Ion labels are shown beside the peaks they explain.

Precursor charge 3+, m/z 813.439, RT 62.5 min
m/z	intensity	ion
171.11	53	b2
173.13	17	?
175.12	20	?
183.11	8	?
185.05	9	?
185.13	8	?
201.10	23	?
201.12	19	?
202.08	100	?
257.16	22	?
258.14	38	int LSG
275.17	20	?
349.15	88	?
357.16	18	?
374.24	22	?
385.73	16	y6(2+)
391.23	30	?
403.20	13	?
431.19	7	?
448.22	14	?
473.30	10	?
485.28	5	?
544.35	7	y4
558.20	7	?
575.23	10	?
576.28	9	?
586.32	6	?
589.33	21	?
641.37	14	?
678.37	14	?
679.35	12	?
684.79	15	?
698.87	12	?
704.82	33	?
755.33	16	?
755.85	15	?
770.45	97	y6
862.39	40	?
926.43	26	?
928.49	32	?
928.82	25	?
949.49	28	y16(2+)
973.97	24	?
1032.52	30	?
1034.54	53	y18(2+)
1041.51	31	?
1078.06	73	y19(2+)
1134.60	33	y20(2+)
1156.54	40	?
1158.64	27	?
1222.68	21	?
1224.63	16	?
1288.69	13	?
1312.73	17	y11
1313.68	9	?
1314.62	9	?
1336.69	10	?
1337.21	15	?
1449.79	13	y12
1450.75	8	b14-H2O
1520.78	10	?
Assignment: VALSGLDVYAHNVETVPELQRK
Estimated probability: 90%
Lower-ranked matches: none
Modifications: none | Molecular formula: C108H176N30O34 | Bonds covered: 8 of 21 | Protein match: Lipoyl synthase, mitochondrial (Lias, Q99M04) | Protein positions: 225-246 | Precursor neutral mass: 2437.295 Da

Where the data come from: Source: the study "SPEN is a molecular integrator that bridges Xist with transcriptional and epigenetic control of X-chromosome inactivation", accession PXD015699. Taxonomy: Mus musculus. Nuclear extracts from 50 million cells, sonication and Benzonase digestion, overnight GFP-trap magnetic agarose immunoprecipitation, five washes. Cleavage enzyme: trypsin. The peptide ions were fragmented by HCD; the mass spectrometer was Q Exactive HF-X.